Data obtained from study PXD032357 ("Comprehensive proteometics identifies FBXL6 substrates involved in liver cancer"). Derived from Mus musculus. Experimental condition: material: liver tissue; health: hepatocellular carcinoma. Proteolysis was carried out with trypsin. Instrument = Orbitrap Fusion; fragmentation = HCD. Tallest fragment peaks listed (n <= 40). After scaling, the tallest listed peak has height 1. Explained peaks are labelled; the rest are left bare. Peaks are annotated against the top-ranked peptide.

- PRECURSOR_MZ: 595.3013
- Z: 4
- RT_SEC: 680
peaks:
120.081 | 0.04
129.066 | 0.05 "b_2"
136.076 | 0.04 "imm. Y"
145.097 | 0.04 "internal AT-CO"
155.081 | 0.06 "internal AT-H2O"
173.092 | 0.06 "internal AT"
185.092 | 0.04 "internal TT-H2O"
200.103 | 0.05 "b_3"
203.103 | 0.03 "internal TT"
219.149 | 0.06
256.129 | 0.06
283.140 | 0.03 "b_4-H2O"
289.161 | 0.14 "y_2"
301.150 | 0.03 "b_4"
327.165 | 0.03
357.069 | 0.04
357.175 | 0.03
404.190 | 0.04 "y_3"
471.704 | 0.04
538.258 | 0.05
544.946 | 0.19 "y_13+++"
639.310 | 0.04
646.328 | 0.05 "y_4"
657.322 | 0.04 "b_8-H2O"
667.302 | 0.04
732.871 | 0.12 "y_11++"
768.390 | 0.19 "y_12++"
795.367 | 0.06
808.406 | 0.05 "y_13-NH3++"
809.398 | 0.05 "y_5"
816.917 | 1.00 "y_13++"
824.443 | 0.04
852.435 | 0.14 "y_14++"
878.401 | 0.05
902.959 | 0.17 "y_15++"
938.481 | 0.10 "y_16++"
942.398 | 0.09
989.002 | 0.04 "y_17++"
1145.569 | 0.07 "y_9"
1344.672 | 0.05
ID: AGATTTATAPAYRPPAAYK[+114.0429]DNR
Estimated confidence: near certain, 99%
Mods: a diglycine remnant of ubiquitin on K19; Chemical formula: C102H160N32O34; Calculated monoisotopic mass: 2377.1775 Da; Matched intensity: 80%; Bond coverage: 15 of 21; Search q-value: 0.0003; Residues whose order the peaks leave open: A1-G2, Y12-R13, P14-A17, N21-R22